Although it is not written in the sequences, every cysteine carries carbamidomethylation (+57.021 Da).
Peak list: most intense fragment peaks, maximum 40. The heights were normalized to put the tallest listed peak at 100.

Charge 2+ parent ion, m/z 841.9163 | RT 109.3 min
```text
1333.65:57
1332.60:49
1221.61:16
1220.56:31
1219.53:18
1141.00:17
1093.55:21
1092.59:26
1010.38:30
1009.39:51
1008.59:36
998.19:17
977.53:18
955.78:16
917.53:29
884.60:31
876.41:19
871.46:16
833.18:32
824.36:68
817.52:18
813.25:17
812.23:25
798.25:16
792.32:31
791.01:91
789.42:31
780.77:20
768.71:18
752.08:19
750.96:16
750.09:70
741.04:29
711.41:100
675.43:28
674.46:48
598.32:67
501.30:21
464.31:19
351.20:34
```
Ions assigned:
  351.20 y_3
  464.31 y_4
  674.46 y_6
  789.42 y_7
  977.53 y_9
  1092.59 y_10
  1220.56 y_12
  750.09 y_14^2
  1009.39 b_10
  1219.53 b_12
  1332.60 b_13
  741.04 y_14-H2O^2
  876.41 y_8 or b_9-H2O
  833.18 p-H2O^2
  1010.38 b_10 M+1
  1093.55 y_10 M+1
  1221.61 y_12 M+1
Proposed sequence: AIYDGAN(deam)TSDPLLGKF - 0.99
Formula: C76H115N17O26; Share of listed intensity explained: 41%; Backbone bonds with an ion: 8 of 15; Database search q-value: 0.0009; Precursor neutral mass: 1681.818 Da

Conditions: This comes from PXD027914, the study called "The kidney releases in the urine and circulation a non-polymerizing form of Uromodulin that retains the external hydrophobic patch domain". The sample was obtained from Homo sapiens. Sample details: method: Orbitrap Fusion Lumos, chymotrypsin digest, CID. enzyme=chymotrypsin. Method used for fragmentation: CID. The fragment scans are low resolution (about ±0.5 m/z).